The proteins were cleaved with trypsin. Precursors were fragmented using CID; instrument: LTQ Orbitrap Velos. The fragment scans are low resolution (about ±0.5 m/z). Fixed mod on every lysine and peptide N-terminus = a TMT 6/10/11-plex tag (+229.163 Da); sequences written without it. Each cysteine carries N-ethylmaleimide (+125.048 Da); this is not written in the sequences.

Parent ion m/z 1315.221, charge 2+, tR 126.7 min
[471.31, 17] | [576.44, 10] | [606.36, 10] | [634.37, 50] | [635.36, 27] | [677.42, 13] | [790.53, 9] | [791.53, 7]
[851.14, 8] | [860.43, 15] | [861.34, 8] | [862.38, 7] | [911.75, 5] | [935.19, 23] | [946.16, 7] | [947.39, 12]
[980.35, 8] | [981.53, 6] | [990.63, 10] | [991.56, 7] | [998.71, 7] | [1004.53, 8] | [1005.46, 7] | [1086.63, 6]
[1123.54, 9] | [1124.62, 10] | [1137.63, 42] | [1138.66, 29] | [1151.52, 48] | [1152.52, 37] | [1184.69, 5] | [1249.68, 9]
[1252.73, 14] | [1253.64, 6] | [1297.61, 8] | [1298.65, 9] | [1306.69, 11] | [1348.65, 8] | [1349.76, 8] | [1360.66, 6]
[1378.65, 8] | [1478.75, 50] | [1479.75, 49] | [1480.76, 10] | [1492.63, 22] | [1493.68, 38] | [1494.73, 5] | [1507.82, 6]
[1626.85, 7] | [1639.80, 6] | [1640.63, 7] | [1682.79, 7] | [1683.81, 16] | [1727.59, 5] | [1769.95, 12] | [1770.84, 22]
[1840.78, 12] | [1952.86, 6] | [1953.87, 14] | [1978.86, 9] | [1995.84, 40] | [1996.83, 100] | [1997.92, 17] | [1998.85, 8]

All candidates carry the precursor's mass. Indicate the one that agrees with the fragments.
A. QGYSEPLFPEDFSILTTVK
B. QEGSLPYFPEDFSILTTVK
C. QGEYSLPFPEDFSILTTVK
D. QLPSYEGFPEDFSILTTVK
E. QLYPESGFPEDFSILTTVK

E, which is QLYPESGFPEDFSILTTVK. Matched b and y ion counts: 12 for A, 13 for B, 13 for C, 15 for D and 20 for E.

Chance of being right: 0.99
Peaks accounted for: 634.37 (b3), 1478.75 (y11), 1479.75 (y11 iso1), 1151.52 (b8), 1137.63 (y8), 1995.84 (y16), 1152.52 (b8 iso1), 1138.66 (y8 iso1), 635.36 (b3 iso1), 1492.63 (b11), 471.31 (b2), 860.43 (b5), 1252.73 (y9), 677.42 (y4), 1769.95 (y14), 947.39 (b6), 606.36 (a3), 990.63 (y7), 576.44 (y3), 790.53 (y5), 1123.54 (a8), 861.34 (b5 iso1), 1004.53 (b7), 1682.79 (y13), 998.71 (y16²⁺), 991.56 (y7 iso1), 1640.63 (b12 iso1), 1639.80 (b12), 1360.66 (b10-NH3), 1253.64 (y9 iso1), 1952.86 (b15)